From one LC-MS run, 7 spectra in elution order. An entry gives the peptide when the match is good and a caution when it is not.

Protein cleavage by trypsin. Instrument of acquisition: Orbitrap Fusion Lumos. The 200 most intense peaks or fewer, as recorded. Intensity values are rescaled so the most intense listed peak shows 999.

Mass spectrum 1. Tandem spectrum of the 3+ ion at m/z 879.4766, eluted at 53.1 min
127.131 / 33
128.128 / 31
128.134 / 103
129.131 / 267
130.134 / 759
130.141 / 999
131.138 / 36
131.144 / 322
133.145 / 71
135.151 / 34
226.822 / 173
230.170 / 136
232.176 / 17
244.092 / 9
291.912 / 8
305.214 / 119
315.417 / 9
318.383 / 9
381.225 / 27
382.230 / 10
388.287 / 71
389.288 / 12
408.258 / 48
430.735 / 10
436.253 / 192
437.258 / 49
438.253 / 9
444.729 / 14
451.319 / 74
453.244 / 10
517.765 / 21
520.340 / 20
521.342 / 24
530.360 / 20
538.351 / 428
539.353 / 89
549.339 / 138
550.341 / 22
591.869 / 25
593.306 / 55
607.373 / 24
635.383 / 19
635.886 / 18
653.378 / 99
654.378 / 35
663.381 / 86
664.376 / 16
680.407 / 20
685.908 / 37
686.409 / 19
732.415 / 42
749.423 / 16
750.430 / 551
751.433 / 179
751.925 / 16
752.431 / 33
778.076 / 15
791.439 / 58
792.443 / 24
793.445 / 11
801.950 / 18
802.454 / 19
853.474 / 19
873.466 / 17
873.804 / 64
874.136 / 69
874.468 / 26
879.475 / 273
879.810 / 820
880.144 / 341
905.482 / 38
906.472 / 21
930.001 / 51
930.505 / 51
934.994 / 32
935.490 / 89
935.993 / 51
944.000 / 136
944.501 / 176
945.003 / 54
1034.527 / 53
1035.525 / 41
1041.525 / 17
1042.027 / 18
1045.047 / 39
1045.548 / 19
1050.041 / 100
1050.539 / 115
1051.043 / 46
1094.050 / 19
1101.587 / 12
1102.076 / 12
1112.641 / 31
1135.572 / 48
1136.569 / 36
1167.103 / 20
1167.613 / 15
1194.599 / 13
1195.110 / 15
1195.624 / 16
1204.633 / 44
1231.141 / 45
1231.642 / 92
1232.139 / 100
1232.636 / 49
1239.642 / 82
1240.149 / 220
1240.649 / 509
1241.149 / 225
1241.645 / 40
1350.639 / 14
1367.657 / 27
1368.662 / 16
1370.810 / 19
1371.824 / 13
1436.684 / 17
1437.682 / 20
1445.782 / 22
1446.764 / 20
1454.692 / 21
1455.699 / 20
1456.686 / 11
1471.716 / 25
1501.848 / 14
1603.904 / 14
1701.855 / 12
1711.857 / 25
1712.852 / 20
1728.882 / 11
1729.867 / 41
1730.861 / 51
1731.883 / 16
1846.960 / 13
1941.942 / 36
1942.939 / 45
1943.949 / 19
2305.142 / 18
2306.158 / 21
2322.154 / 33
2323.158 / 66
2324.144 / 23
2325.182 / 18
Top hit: [TMTpro]-MINQNETMTSK[TMTpro]PN[Deamidated]SK[TMTpro] - firm
Formula: C93[13C]21H193N23[15N]6O36S2 | Explained intensity: 73% | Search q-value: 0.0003
Fragment ions: {"451.319": "y_1 +K[TMTpro]", "538.351": "y_2 +S", "653.378": "y_3 +N[Deamidated]", "750.430": "y_4 +P", "591.869": "y_5++ +K[TMTpro]", "635.383": "y_6++ +S", "1370.810": "y_7 +T", "685.908": "y_7++", "1501.848": "y_8 +M", "801.950": "y_9++ +T", "436.253": "b_1 +[TMTpro]-M", "549.339": "b_2 +I", "663.381": "b_3 +N", "791.439": "b_4 +Q", "905.482": "b_5 +N", "1034.527": "b_6 +E", "1135.572": "b_7 +T", "1367.657": "b_9 +MT", "1454.692": "b_10 +S", "944.000": "b_11++ +K[TMTpro]", "1050.041": "b_13++ +PN[Deamidated]", "520.340": "y_2-H2O", "732.415": "y_4-H2O", "1350.639": "b_9-NH3", "1436.684": "b_10-H2O", "934.994": "b_11-H2O++", "935.490": "b_11-NH3++", "1041.525": "b_13-NH3++", "408.258": "a_1", "521.342": "a_2", "873.466": "precursor-H2O+++", "873.804": "precursor-NH3+++", "879.475": "precursor+++", "244.092": "internal NE", "530.360": "internal K[TMTpro]P", "752.431": "internal MTSK[TMTpro]", "305.214": "tag ion", "127.131": "reporter", "128.128": "reporter", "128.134": "reporter", "129.131": "reporter", "130.134": "reporter", "130.141": "reporter", "131.138": "reporter", "131.144": "reporter", "133.145": "reporter", "135.151": "reporter", "437.258": "b_1 isotope", "539.353": "y_2 isotope", "550.341": "b_2 isotope", "635.886": "y_6++ isotope", "654.378": "y_3 isotope", "686.409": "y_7++ isotope", "751.433": "y_4 isotope", "792.443": "b_4 isotope", "793.445": "b_4 2nd isotope", "802.454": "y_9++ isotope", "874.136": "precursor-NH3+++ isotope", "874.468": "precursor-NH3+++ 2nd isotope", "879.810": "precursor+++ isotope", "880.144": "precursor+++ 2nd isotope", "935.993": "b_11-NH3++ isotope", "944.501": "b_11++ isotope", "945.003": "b_11++ 2nd isotope", "1035.525": "b_6 isotope", "1042.027": "b_13-NH3++ isotope", "1050.539": "b_13++ isotope", "1051.043": "b_13++ 2nd isotope", "1136.569": "b_7 isotope", "1368.662": "b_9 isotope", "1371.824": "y_7 isotope", "1437.682": "b_10-H2O isotope", "1455.699": "b_10 isotope"}

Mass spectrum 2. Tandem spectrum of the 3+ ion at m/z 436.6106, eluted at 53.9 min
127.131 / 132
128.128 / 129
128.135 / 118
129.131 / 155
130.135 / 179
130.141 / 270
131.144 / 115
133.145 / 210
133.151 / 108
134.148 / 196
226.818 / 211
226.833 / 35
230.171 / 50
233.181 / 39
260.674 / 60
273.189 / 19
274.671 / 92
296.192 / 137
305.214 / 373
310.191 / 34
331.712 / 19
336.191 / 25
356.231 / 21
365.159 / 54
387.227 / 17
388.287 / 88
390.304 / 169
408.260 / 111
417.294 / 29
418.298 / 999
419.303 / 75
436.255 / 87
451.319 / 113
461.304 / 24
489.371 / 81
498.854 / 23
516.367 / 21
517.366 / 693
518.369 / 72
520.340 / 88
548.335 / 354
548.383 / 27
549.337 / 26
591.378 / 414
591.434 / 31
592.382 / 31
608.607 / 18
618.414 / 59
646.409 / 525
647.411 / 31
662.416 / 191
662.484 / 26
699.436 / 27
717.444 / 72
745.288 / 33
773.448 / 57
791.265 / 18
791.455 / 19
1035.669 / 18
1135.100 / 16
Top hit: [TMTpro]-LVEAAS[Dehydrated]K[TMTpro] - good
Formula: C47[13C]14H104N10[15N]4O16 | Explained intensity: 79% | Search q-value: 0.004
Fragment ions: {"451.319": "y_1 +K[TMTpro]", "520.340": "y_2 +S[Dehydrated]", "260.674": "y_2++", "591.378": "y_3 +A", "296.192": "y_3++", "662.416": "y_4 +A", "331.712": "y_4++", "791.455": "y_5 +E", "418.298": "b_1 +[TMTpro]-L", "517.366": "b_2 +V", "646.409": "b_3 +E", "717.444": "b_4 +A", "773.448": "y_5-H2O", "387.227": "y_5-H2O++", "699.436": "b_4-H2O", "390.304": "a_1", "489.371": "a_2", "618.414": "a_3", "305.214": "tag ion", "127.131": "reporter", "128.128": "reporter", "128.135": "reporter", "129.131": "reporter", "130.135": "reporter", "130.141": "reporter", "131.144": "reporter", "133.145": "reporter", "133.151": "reporter", "134.148": "reporter", "419.303": "b_1 isotope", "518.369": "b_2 isotope", "592.382": "y_3 isotope", "647.411": "b_3 isotope"}

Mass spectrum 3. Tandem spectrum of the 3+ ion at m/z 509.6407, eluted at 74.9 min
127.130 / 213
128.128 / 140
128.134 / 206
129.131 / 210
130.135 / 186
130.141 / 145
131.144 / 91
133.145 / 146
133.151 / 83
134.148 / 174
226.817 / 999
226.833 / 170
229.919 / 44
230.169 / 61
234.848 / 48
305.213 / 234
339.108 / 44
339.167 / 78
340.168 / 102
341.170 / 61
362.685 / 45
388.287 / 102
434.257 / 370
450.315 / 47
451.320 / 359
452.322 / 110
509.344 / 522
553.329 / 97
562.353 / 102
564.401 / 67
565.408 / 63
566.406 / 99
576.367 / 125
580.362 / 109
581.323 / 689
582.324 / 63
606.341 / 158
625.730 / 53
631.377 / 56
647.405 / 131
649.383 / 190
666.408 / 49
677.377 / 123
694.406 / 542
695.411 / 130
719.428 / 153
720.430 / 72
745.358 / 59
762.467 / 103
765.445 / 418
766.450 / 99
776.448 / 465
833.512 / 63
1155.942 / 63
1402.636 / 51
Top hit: [TMTpro]-EFLALS[Dehydrated]EK[TMTpro] - good
Formula: C59[13C]14H117N11[15N]4O19 | Explained intensity: 57% | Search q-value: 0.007
Fragment ions: {"451.320": "y_1 +K[TMTpro]", "580.362": "y_2 +E", "649.383": "y_3 +S[Dehydrated]", "762.467": "y_4 +L", "833.512": "y_5 +A", "434.257": "b_1 +[TMTpro]-E", "581.323": "b_2 +F", "694.406": "b_3 +L", "765.445": "b_4 +A", "562.353": "y_2-H2O", "631.377": "y_3-H2O", "553.329": "a_2", "666.408": "a_3", "305.213": "tag ion", "127.130": "reporter", "128.128": "reporter", "128.134": "reporter", "129.131": "reporter", "130.135": "reporter", "130.141": "reporter", "131.144": "reporter", "133.145": "reporter", "133.151": "reporter", "134.148": "reporter", "452.322": "y_1 isotope", "582.324": "b_2 isotope", "695.411": "b_3 isotope", "766.450": "b_4 isotope"}

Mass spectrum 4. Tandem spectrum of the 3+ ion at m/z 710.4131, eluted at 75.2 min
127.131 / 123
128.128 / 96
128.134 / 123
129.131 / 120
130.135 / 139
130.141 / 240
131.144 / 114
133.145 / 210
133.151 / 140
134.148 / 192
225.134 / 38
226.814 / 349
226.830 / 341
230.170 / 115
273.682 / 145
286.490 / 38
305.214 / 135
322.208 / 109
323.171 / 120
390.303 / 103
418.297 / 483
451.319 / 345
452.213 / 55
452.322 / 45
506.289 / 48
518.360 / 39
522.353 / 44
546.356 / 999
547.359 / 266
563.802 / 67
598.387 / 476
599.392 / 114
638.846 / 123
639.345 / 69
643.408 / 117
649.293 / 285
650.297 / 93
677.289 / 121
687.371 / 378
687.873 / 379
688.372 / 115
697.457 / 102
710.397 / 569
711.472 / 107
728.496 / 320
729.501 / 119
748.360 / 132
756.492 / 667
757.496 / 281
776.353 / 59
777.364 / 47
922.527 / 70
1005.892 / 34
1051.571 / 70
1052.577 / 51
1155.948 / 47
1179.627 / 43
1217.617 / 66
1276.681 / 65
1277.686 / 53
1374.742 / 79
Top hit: [TMTpro]-IQPLPPQED[Dehydrated]GAVFK[TMTpro] - fair; else [TMTpro]-IQPLPPQE[Dehydrated]DGAVFK[TMTpro] - speculative
Same sequence; the site is what is uncertain.
Fragment ions, taking the likeliest candidate: {"451.319": "y_1 +K[TMTpro]", "598.387": "y_2 +F", "697.457": "y_3 +V", "922.527": "y_6 +D[Dehydrated]GA", "1051.571": "y_7 +E", "1179.627": "y_8 +Q", "1276.681": "y_9 +P", "638.846": "y_9++", "687.371": "y_10++ +P", "418.297": "b_1 +[TMTpro]-I", "546.356": "b_2 +Q", "643.408": "b_3 +P", "756.492": "b_4 +L", "390.303": "a_1", "518.360": "a_2", "728.496": "a_4", "323.171": "internal PPQ", "452.213": "internal PPQE", "305.214": "tag ion", "127.131": "reporter", "128.128": "reporter", "128.134": "reporter", "129.131": "reporter", "130.135": "reporter", "130.141": "reporter", "131.144": "reporter", "133.145": "reporter", "133.151": "reporter", "134.148": "reporter", "452.322": "y_1 isotope", "547.359": "b_2 isotope", "599.392": "y_2 isotope", "639.345": "y_9++ isotope", "687.873": "y_10++ isotope", "688.372": "y_10++ 2nd isotope", "729.501": "a_4 isotope", "757.496": "b_4 isotope", "1052.577": "y_7 isotope", "1277.686": "y_9 isotope"}

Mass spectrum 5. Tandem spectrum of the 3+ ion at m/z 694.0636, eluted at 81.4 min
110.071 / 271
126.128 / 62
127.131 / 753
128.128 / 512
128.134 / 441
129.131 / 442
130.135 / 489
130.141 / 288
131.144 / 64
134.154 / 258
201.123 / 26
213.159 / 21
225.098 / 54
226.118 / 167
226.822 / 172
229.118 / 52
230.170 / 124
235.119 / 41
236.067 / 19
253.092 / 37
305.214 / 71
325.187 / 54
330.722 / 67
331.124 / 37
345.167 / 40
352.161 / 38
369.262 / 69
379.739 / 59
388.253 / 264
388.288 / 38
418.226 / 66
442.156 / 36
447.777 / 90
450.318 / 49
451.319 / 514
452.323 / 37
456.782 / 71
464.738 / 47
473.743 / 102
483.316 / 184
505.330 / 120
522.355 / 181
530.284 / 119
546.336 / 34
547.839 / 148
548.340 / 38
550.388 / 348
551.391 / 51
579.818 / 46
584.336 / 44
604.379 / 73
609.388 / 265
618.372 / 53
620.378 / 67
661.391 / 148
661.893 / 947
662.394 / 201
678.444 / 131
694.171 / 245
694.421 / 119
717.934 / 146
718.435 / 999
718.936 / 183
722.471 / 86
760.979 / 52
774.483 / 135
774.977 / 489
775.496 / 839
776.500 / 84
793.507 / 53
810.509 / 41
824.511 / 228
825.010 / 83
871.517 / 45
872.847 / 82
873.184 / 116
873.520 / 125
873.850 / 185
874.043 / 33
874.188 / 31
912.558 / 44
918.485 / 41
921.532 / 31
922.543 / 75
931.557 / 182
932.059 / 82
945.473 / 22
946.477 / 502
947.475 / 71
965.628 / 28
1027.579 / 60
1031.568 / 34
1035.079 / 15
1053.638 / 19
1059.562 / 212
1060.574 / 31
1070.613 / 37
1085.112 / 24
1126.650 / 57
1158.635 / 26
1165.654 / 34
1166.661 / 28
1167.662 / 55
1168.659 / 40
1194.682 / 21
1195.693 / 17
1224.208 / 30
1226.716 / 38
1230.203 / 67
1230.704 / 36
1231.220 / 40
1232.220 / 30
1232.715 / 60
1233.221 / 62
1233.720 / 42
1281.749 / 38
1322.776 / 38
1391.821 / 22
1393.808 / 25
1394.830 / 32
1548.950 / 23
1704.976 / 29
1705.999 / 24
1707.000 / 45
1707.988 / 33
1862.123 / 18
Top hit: [TMTpro]-SLTNDQ[Ammonia-loss]IVEALSAK[TMTpro] - fair; else [TMTpro]-SLTN[Ammonia-loss]DQIVEALSAK[TMTpro] - speculative
Same sequence; the site is what is uncertain.
Fragment ions, taking the likeliest candidate: {"451.319": "y_1 +K[TMTpro]", "522.355": "y_2 +A", "609.388": "y_3 +S", "722.471": "y_4 +L", "793.507": "y_5 +A", "922.543": "y_6 +E", "505.330": "b_2 +[TMTpro]-SL", "946.477": "b_6", "1059.562": "b_7 +I", "1158.635": "b_8 +V", "775.496": "y_5-H2O", "388.253": "y_5-H2O++", "918.485": "a_6", "1031.568": "a_7", "331.124": "internal TND", "442.156": "internal TNDQ[Ammonia-loss]", "305.214": "tag ion", "126.128": "reporter", "127.131": "reporter", "128.128": "reporter", "128.134": "reporter", "129.131": "reporter", "130.135": "reporter", "130.141": "reporter", "131.144": "reporter", "134.154": "reporter", "452.323": "y_1 isotope", "776.500": "y_5-H2O isotope", "947.475": "b_6 isotope", "1060.574": "b_7 isotope"}

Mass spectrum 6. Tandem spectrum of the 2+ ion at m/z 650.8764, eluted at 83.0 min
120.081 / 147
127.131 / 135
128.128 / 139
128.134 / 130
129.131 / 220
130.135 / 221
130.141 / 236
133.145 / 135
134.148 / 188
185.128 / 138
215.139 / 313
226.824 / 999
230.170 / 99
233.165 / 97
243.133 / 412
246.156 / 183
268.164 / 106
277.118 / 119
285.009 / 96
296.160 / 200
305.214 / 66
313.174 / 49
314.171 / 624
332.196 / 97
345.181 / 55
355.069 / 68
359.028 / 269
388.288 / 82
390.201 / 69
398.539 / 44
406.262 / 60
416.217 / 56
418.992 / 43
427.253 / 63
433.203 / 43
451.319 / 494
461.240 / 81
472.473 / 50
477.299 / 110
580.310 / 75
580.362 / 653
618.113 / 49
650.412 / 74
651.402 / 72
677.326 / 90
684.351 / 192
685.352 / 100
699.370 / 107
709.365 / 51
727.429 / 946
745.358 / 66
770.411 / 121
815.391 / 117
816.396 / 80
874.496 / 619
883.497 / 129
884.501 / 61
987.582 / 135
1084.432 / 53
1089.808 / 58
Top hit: ELALFFEK[TMTpro] - firm
Formula: C57[13C]7H98N10[15N]2O16 | Explained intensity: 61% | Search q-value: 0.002
Fragment ions: {"451.319": "y_1 +K[TMTpro]", "580.362": "y_2 +E", "727.429": "y_3 +F", "874.496": "y_4 +F", "987.582": "y_5 +L", "243.133": "b_2 +EL", "314.171": "b_3 +A", "427.253": "b_4 +L", "296.160": "b_3-H2O", "215.139": "a_2", "185.128": "internal LA", "277.118": "internal FE", "332.196": "internal ALF", "120.081": "imm F", "305.214": "tag ion", "127.131": "reporter", "128.128": "reporter", "128.134": "reporter", "129.131": "reporter", "130.135": "reporter", "130.141": "reporter", "133.145": "reporter", "134.148": "reporter"}

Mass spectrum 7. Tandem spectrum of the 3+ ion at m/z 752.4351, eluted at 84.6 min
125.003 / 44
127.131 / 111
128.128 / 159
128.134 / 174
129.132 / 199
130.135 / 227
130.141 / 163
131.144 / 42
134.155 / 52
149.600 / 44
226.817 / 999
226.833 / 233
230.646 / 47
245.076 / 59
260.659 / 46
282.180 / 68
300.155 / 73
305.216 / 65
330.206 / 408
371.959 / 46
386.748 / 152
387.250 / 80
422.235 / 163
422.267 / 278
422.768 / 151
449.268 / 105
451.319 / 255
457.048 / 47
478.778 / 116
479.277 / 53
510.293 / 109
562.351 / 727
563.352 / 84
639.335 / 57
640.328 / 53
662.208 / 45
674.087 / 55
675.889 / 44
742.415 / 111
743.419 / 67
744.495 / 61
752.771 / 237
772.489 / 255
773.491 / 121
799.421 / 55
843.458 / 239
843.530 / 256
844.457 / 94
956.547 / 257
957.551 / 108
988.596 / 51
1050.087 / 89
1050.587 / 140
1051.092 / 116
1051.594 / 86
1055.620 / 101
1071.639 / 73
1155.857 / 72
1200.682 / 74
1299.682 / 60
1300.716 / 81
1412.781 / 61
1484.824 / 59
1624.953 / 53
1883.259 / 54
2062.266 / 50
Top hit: [TMTpro]-GSLPIALDEVITD[Dehydrated]GHK[TMTpro] - fair
Fragment ions: {"451.319": "y_1 +K[TMTpro]", "742.415": "y_4 +D[Dehydrated]GH", "843.458": "y_5 +T", "422.235": "y_5++", "956.547": "y_6 +I", "478.778": "y_6++", "1055.620": "y_7 +V", "1299.682": "y_9 +DE", "1412.781": "y_10 +L", "449.268": "b_2 +[TMTpro]-GS", "562.351": "b_3 +L", "772.489": "b_5 +PI", "843.530": "b_6 +A", "1071.639": "b_8 +LD", "1200.682": "b_9 +E", "744.495": "a_5", "245.076": "internal DE", "282.180": "internal PIA", "300.155": "internal ALD", "510.293": "internal PIALD", "639.335": "internal PIALDE", "305.216": "tag ion", "127.131": "reporter", "128.128": "reporter", "128.134": "reporter", "129.132": "reporter", "130.135": "reporter", "130.141": "reporter", "131.144": "reporter", "134.155": "reporter", "479.277": "y_6++ isotope", "563.352": "b_3 isotope", "743.419": "y_4 isotope", "773.491": "b_5 isotope", "844.457": "y_5 isotope", "957.551": "y_6 isotope"}